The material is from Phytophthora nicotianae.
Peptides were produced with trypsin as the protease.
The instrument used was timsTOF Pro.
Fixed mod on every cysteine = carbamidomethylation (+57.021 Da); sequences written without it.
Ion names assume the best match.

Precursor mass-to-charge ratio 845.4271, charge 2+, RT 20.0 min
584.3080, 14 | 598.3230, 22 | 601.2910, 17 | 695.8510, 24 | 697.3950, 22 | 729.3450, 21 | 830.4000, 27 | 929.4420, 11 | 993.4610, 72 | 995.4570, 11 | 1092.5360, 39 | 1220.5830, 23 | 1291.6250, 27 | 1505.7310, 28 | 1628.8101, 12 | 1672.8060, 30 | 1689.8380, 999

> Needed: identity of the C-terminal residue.
Arginine, written R.

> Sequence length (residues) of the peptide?
The peptide has 15 residues.

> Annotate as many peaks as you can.
ion	m/z
y5	601.2910
y6 +Q	729.3450
y7 +T	830.4000
y8 +Y	993.4610
y9 +V	1092.5360
y10 +Q	1220.5830
y11 +A	1291.6250
y12^2 +V	695.8510
y13 +D	1505.7310
b6	598.3230
b7 +V	697.3950
precursor	1689.8380

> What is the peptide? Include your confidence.
IADVAQVYTQHASMR
ID confidence: firm